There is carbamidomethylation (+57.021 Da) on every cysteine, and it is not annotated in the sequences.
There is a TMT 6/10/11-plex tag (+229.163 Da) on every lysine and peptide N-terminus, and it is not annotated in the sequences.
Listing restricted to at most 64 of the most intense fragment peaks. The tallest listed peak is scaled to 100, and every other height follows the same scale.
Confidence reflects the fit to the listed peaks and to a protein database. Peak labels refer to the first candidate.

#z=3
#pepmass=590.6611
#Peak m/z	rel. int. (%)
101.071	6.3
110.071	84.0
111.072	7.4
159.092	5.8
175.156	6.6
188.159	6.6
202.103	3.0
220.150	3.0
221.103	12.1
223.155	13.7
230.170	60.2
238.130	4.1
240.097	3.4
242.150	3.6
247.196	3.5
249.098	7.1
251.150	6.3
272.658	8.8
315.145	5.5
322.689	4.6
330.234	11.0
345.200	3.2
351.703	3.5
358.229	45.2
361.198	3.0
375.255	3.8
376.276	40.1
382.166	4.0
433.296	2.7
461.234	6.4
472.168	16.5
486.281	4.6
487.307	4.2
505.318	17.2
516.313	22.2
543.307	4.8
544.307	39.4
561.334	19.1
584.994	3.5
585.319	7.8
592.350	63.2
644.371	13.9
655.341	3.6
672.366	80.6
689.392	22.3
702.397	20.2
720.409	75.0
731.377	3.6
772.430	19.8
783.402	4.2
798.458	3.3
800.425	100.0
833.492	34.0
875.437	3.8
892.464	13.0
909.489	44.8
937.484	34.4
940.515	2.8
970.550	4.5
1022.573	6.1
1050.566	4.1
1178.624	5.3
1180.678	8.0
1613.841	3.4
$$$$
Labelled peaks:
- 376.276: y1 +K
- 505.318: y2 +E
- 592.350: y3 +S
- 720.409: y4 +Q
- 833.492: y5 +I
- 970.550: y6 +H
- 358.229: b1 +Q
- 544.307: b2 +W
- 672.366: b3 +Q
- 800.425: b4 +Q
- 937.484: b5 +H
- 1050.566: b6 +I
- 1178.624: b7 +Q
- 487.307: y2-H2O
- 702.397: y4-H2O
- 351.703: y4-H2O^2+
- 655.341: b3-NH3
- 783.402: b4-NH3
- 330.234: a1
- 516.313: a2
- 644.371: a3
- 772.430: a4
- 909.489: a5
- 1022.573: a6
- 223.155: int HI-CO
- 242.150: int IQ
- 251.150: int HI
- 315.145: int WQ
- 101.071: immonium Q
- 110.071: immonium H
- 159.092: immonium W
- 230.170: cleaved tag
First choice: QWQQHIQSEK (99%)
Mods: only the fixed ones | Formula: C73[13C]8H126N20[15N]2O22 | Bonds covered: 9 of 9 | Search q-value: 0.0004 | Source protein: Zinc finger CCCH type containing 7B (Zc3h7b, F8VPP8) | Organism: Mus musculus | Order not fixed by the main ion series: none

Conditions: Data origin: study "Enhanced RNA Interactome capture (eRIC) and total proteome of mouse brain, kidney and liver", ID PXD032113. Sample species: Mus musculus. The sample: strain: C57BL/6J; genotype: wild type. Protein digestion was performed with trypsin. The measurements were made on Orbitrap Fusion Lumos.